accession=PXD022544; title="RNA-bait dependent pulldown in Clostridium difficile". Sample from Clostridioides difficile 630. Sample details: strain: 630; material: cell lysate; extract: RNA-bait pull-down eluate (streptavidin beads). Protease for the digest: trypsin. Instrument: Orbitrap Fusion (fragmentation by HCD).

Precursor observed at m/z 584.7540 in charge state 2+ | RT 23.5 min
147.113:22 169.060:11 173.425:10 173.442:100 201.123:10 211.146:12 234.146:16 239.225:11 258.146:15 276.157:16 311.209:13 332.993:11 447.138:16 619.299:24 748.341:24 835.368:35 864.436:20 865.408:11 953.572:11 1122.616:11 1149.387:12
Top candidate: EGFSEDDIEK (high)
Monoisotopic mass: 1167.4932 Da
Precursor mass error: +0.2 ppm
Matched intensity: 39%
Labelled peaks: 147.113 = y1, 276.157 = y2, 619.299 = y5, 748.341 = y6, 835.368 = y7, 258.146 = y2-H2O, 169.060 = b2-H2O, 447.138 = internal SEDD